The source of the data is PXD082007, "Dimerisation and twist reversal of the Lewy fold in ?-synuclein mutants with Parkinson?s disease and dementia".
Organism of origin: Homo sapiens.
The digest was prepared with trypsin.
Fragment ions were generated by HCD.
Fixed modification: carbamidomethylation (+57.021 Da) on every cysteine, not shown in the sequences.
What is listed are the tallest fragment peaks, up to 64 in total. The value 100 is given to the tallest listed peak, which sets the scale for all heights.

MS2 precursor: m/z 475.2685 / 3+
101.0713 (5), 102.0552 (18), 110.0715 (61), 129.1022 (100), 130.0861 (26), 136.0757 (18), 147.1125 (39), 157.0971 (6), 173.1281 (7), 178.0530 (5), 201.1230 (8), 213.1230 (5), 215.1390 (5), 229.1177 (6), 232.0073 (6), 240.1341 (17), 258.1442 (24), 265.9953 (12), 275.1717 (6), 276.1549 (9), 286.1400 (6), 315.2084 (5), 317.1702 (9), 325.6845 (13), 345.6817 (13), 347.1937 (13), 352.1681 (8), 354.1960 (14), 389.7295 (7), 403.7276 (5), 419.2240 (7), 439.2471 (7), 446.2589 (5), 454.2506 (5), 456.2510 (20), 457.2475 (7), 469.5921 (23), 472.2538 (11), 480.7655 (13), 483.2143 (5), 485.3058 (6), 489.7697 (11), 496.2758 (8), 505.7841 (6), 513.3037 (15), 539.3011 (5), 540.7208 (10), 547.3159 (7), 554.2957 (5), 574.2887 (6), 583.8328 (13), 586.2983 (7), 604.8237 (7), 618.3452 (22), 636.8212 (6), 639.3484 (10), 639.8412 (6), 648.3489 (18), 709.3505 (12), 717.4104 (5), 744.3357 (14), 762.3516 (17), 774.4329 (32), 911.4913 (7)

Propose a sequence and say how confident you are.
KEGVVHGVATVAEK - 0.99

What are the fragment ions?
147.1125	y1 +K
276.1549	y2 +E
347.1937	y3 +A
446.2589	y4 +V
547.3159	y5 +T
618.3452	y6 +A
717.4104	y7 +V
774.4329	y8 +G
911.4913	y9 +H
456.2510	y9++
505.7841	y10++ +V
583.8328	y12++ +GV
648.3489	y13++ +E
258.1442	b2 +KE
513.3037	b5 +GVV
325.6845	b6++ +H
354.1960	b7++ +G
403.7276	b8++ +V
439.2471	b9++ +A
489.7697	b10++ +T
539.3011	b11++ +V
639.3484	b13++ +AE
129.1022	y1-H2O
130.0861	y1-NH3
639.8412	y13-NH3++
240.1341	b2-H2O
496.2758	b5-NH3
317.1702	b6-NH3++
345.6817	b7-NH3++
480.7655	b10-H2O++
485.3058	a5
469.5921	parent-NH3+++
157.0971	GV internal
173.1281	TV-CO internal
201.1230	TV internal
286.1400	EGV internal
102.0552	Imm-E
110.0715	Imm-H

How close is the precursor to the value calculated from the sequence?
Referenced to the computed m/z of 475.2683, the error is +0.4 ppm.